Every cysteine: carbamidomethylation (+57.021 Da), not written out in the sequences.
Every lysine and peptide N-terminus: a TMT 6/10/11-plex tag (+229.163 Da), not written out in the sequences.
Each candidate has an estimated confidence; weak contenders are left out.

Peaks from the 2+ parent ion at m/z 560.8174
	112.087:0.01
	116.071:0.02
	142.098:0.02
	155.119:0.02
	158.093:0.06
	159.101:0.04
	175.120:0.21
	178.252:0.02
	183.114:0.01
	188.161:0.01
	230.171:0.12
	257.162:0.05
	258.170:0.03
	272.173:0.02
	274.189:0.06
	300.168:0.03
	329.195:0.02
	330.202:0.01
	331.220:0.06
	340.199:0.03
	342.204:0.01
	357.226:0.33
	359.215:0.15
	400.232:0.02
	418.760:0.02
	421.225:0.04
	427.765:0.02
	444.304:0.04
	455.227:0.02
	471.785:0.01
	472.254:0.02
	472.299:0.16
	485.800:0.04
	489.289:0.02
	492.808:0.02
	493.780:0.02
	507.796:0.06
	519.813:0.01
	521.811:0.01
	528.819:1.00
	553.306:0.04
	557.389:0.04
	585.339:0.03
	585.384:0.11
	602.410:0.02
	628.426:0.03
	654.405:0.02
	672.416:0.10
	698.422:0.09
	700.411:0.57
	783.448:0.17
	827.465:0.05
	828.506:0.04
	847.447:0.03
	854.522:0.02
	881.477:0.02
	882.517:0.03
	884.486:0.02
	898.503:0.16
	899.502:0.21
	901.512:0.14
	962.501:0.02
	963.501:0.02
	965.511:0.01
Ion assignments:
ion	m/z
y1+	175.120
y2+	274.189
y3+	421.225
b1+	359.215
b2+	472.299
b3+	585.384
b4+	700.411
b5+	847.447
y1-NH3+	158.093
y2-NH3+	257.162
y3-CH4SO+	357.226
y4-CH4SO+	472.254
y5-CH4SO+	585.339
y6-CH4SO+	698.422
b5-CH4SO+	783.448
b6-CH4SO+	882.517
a1+	331.220
a2+	444.304
a3+	557.389
a4+	672.416
p-CH4SO++	528.819
int LLD	342.204
imm(R-NH3)	112.087
whole tag	230.171
Possible identities:
1. ELLDM[Oxidation]VR (confidence 99%)
Modified residues: oxidation on M5; Molecular formula: C45[13C]4H86N11[15N]O15S; Calculated monoisotopic mass: 1119.6161 Da; Error: +3.7 ppm; Intensity explained: 72%; Bonds covered: 6 of 6; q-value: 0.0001; From protein: PhoH-like protein (Dhaf_4280, B8FUL5); Precursor neutral mass: 1119.620 Da; Order not fixed by the main ion series: none

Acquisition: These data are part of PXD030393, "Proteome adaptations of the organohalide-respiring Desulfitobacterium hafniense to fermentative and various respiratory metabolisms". The sample under study is from Desulfitobacterium hafniense DCB-2. Sample conditions: strain: DCB-2; material: cells; extract: OFF-Gel peptide fraction; fraction: 01. Protease used: trypsin. Mass spectrometer Orbitrap Fusion Lumos, fragmentation HCD.